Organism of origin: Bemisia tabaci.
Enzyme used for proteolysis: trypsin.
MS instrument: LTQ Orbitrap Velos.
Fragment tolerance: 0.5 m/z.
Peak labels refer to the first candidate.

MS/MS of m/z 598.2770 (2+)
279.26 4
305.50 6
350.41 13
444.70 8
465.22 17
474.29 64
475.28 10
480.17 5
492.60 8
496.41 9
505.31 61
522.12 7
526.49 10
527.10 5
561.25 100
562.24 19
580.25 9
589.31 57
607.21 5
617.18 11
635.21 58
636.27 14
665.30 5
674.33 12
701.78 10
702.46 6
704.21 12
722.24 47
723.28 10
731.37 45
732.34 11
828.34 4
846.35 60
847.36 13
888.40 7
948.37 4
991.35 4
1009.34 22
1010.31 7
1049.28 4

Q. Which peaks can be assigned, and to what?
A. 474.29 = y4, 561.25 = y5, 674.33 = y6, 731.37 = y7, 846.35 = y8, 1009.34 = y9, 505.31 = y9++, 465.22 = b4, 522.12 = b5, 635.21 = b6, 722.24 = b7, 948.37 = b9, 1049.28 = b10, 828.34 = y8-H2O, 991.35 = y9-H2O, 496.41 = y9-H2O++, 617.18 = b6-H2O, 704.21 = b7-H2O, 607.21 = a6, 589.31 = p-H2O++, 475.28 = y4 iso1, 562.24 = y5 iso1, 636.27 = b6 iso1, 723.28 = b7 iso1, 732.34 = y7 iso1, 847.36 = y8 iso1, 1010.31 = y9 iso1

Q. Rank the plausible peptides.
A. DAYDGLSPETK (99%)